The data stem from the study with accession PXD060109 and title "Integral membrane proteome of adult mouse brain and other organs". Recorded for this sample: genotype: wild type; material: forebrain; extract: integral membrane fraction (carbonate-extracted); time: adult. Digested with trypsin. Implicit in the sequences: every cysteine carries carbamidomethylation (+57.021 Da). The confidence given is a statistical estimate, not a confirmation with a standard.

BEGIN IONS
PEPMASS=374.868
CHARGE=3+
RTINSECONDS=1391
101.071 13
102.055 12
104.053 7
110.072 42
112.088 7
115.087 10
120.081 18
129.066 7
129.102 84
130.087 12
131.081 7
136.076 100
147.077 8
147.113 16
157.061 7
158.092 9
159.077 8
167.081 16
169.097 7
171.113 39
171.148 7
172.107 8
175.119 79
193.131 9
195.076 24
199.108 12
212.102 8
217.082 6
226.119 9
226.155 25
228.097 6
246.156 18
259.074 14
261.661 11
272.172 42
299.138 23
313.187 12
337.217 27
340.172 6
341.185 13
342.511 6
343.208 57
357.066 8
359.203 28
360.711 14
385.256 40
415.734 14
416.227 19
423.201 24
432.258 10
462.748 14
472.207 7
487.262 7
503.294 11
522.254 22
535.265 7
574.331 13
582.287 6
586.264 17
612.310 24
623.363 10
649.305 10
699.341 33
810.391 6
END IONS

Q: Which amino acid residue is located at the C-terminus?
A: Arginine, i.e. R.

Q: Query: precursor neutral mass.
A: 1121.582 Da; that is (m/z − 1.00728) times 3.

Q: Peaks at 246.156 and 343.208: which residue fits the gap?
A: The gap comes to 97.052. The residue that fits is proline (P), residue mass 97.053.

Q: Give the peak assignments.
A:
y1 +R 175.119
y2 +A 246.156
y3 +P 343.208
y3++ 172.107
y6 +PGD 612.310
y7 +S 699.341
y9++ +PK 462.748
y10+++ +P 341.185
b2 +TP 199.108
y1-NH3 158.092
a2 171.113
internal-PKS 313.187
internal-PKSPGD 582.287
imm(R-NH3) 112.088

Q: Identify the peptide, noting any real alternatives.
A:
1. TPPKSPGDPAR (prob. 0.99)